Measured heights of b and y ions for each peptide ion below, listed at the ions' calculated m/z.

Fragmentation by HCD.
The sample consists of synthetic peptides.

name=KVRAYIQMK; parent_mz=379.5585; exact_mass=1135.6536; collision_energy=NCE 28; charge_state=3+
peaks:
136.075 ... 60 [imm Y]
147.113 ... 300 [y(1)]
228.171 ... 20 [b(2)]
278.153 ... 110 [y(2)]
309.690 ... 20 [b(5)^2+]
366.232 ... 130 [b(6)^2+]
406.212 ... 70 [y(3)]
430.261 ... 60 [b(7)^2+]
455.252 ... 270 [y(7)^2+]
504.787 ... 999 [y(8)^2+]
519.296 ... 40 [y(4)]
682.359 ... 20 [y(5)]
753.396 ... 20 [y(6)]
859.515 ... 40 [b(7)]
//

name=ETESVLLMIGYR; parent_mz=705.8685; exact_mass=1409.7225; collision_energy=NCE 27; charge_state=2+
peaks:
175.119 ... 60 [y(1)]
231.098 ... 80 [b(2)]
338.182 ... 60 [y(2)]
360.140 ... 20 [b(3)]
395.204 ... 270 [y(3)]
447.172 ... 40 [b(4)]
508.288 ... 230 [y(4)]
546.241 ... 20 [b(5)]
639.328 ... 500 [y(5)]
659.325 ... 50 [b(6)]
752.412 ... 589 [y(6)]
772.409 ... 20 [b(7)]
865.496 ... 999 [y(7)]
964.565 ... 150 [y(8)]
1051.597 ... 250 [y(9)]
1180.639 ... 200 [y(10)]
//

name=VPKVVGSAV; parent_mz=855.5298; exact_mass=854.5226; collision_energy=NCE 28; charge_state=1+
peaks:
197.128 ... 100 [b(2)]
325.223 ... 310 [b(3)]
424.292 ... 999 [b(4)]
432.245 ... 40 [y(5)]
523.360 ... 679 [b(5)]
531.314 ... 80 [y(6)]
580.382 ... 270 [b(6)]
659.409 ... 190 [y(7)]
667.414 ... 390 [b(7)]
738.451 ... 749 [b(8)]
756.461 ... 320 [y(8)]
//

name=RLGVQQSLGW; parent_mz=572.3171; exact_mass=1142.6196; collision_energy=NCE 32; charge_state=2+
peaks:
205.097 ... 679 [y(1)]
262.119 ... 999 [y(2)]
270.192 ... 20 [b(2)]
277.674 ... 80 [b(5)^2+]
327.214 ... 30 [b(3)]
341.703 ... 50 [b(6)^2+]
375.203 ... 50 [y(3)]
385.219 ... 110 [b(7)^2+]
426.282 ... 210 [b(4)]
554.341 ... 320 [b(5)]
682.399 ... 220 [b(6)]
769.432 ... 519 [b(7)]
882.516 ... 769 [b(8)]
939.537 ... 769 [b(9)]
//

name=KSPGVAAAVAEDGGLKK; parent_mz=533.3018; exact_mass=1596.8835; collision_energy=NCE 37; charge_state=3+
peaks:
147.113 ... 135 [y(1)]
157.097 ... 34 [b(3)^2+]
216.134 ... 79 [b(2)]
251.671 ... 56 [y(5)^2+]
270.661 ... 79 [b(6)^2+]
275.208 ... 258 [y(2)]
306.179 ... 157 [b(7)^2+]
309.184 ... 34 [y(6)^2+]
313.187 ... 123 [b(3)]
341.698 ... 101 [b(8)^2+]
370.208 ... 56 [b(4)]
373.706 ... 22 [y(7)^2+]
388.292 ... 56 [y(3)]
391.232 ... 22 [b(9)^2+]
409.224 ... 112 [y(8)^2+]
445.313 ... 56 [y(4)]
458.759 ... 34 [y(9)^2+]
469.277 ... 146 [b(5)]
502.335 ... 449 [y(5)]
529.796 ... 11 [y(11)^2+]
540.314 ... 303 [b(6)]
565.314 ... 22 [y(12)^2+]
611.351 ... 438 [b(7)]
617.362 ... 426 [y(6)]
643.359 ... 11 [y(14)^2+]
682.388 ... 729 [b(8)]
691.886 ... 67 [y(15)^2+]
735.402 ... 11 [y(16)^2+]
746.404 ... 438 [y(7)]
781.457 ... 180 [b(9)]
817.441 ... 999 [y(8)]
852.494 ... 45 [b(10)]
916.510 ... 258 [y(9)]
987.547 ... 191 [y(10)]
1058.584 ... 112 [y(11)]
1129.621 ... 123 [y(12)]
1228.690 ... 22 [y(13)]
1285.711 ... 22 [y(14)]
//

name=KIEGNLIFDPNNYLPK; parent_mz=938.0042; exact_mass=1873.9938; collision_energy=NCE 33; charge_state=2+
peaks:
147.113 ... 140 [y(1)]
242.186 ... 60 [b(2)]
244.166 ... 999 [y(2)]
357.250 ... 130 [y(3)]
371.229 ... 100 [b(3)]
428.250 ... 20 [b(4)]
520.313 ... 40 [y(4)]
542.293 ... 40 [b(5)]
564.308 ... 20 [b(10)^2+]
621.330 ... 20 [b(11)^2+]
634.356 ... 30 [y(5)]
655.377 ... 150 [b(6)]
678.351 ... 70 [b(12)^2+]
748.399 ... 10 [y(6)]
759.883 ... 70 [b(13)^2+]
768.461 ... 200 [b(7)]
845.452 ... 500 [y(7)]
915.530 ... 100 [b(8)]
960.479 ... 100 [y(8)]
1030.557 ... 370 [b(9)]
1107.547 ... 170 [y(9)]
1220.631 ... 110 [y(10)]
1241.652 ... 30 [b(11)]
1333.715 ... 30 [y(11)]
1355.695 ... 60 [b(12)]
1504.779 ... 40 [y(13)]
1518.759 ... 30 [b(13)]
1631.843 ... 50 [b(14)]
1633.822 ... 50 [y(14)]
//

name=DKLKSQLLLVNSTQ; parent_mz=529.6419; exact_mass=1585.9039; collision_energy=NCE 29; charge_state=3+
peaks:
147.076 ... 999 [y(1)]
244.129 ... 60 [b(2)]
248.124 ... 160 [y(2)]
335.156 ... 20 [y(3)]
357.213 ... 40 [b(3)]
407.245 ... 40 [b(7)^2+]
463.787 ... 120 [b(8)^2+]
485.308 ... 20 [b(4)]
520.329 ... 320 [b(9)^2+]
569.863 ... 220 [b(10)^2+]
626.885 ... 120 [b(11)^2+]
670.401 ... 60 [b(12)^2+]
700.399 ... 20 [b(6)]
720.925 ... 20 [b(13)^2+]
813.483 ... 40 [b(7)]
926.567 ... 70 [b(8)]
1039.651 ... 60 [b(9)]
1138.719 ... 30 [b(10)]
//

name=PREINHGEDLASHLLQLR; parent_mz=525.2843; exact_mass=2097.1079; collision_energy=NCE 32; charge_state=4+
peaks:
175.119 ... 555 [y(1)]
288.203 ... 111 [y(2)]
374.198 ... 166 [b(6)^2+]
383.204 ... 111 [b(3)]
390.248 ... 222 [y(6)^2+]
402.709 ... 222 [b(7)^2+]
416.262 ... 333 [y(3)]
433.764 ... 111 [y(7)^2+]
467.230 ... 222 [b(8)^2+]
486.236 ... 222 [b(13)^3+]
496.288 ... 111 [b(4)]
496.935 ... 111 [y(13)^3+]
523.930 ... 111 [b(14)^3+]
524.744 ... 666 [b(9)^2+]
529.346 ... 999 [y(4)]
581.286 ... 389 [b(10)^2+]
604.311 ... 111 [b(16)^3+]
610.331 ... 555 [b(5)]
615.659 ... 222 [y(16)^3+]
616.805 ... 278 [b(11)^2+]
642.430 ... 666 [y(5)]
647.859 ... 166 [y(11)^2+]
660.321 ... 444 [b(12)^2+]
676.370 ... 333 [y(12)^2+]
728.850 ... 55 [b(13)^2+]
747.390 ... 166 [b(6)]
779.489 ... 111 [y(6)]
866.521 ... 111 [y(7)]
//

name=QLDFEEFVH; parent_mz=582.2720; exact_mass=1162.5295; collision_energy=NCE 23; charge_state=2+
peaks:
156.077 ... 333 [y(1)]
242.150 ... 278 [b(2)]
255.145 ... 111 [y(2)]
357.177 ... 55 [b(3)]
402.214 ... 389 [y(3)]
404.187 ... 222 [y(6)^2+]
461.701 ... 222 [y(7)^2+]
531.256 ... 666 [y(4)]
660.299 ... 999 [y(5)]
807.367 ... 389 [y(6)]
922.394 ... 833 [y(7)]
1035.478 ... 111 [y(8)]
//